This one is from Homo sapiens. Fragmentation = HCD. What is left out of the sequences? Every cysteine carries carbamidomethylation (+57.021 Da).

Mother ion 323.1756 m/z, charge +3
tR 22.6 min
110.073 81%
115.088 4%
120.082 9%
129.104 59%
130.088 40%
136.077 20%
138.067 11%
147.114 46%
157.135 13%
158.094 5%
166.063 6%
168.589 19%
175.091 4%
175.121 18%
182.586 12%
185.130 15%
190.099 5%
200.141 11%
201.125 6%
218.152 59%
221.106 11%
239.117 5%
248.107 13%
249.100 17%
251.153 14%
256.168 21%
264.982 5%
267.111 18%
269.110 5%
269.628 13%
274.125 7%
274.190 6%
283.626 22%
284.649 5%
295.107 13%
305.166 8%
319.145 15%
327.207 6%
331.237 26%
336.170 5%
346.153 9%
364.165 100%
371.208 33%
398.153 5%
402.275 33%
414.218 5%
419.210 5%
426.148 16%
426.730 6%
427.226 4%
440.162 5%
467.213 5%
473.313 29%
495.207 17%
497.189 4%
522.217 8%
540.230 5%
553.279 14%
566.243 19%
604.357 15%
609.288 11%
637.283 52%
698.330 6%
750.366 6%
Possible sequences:
- PEHMAALAK [99%]
PTMs: none; Bond coverage: 7 of 8; Order not fixed by the main ion series: P1-E2
Fragment ions: 147.11 y1, 218.15 y2, 331.24 y3, 402.28 y4, 473.31 y5, 604.36 y6, 371.21 y7 2+, 364.17 b3, 182.59 b3 2+, 495.21 b4, 248.11 b4 2+, 566.24 b5, 283.63 b5 2+, 637.28 b6, 319.15 b6 2+, 750.37 b7, 129.10 y1-H2O, 130.09 y1-NH3, 200.14 y2-H2O, 201.13 y2-NH3, 426.73 y8-H2O 2+, 346.15 b3-H2O, 336.17 a3, 467.21 a4, 609.29 a6, 157.14 internal AL-CO, 185.13 internal AL, 239.12 internal EH-CO, 249.10 internal EH-H2O, 256.17 internal AAL, 267.11 internal EH, 269.11 internal HM, 274.13 internal MAA, 327.21 internal AALA, 398.15 internal EHM, 110.07 imm H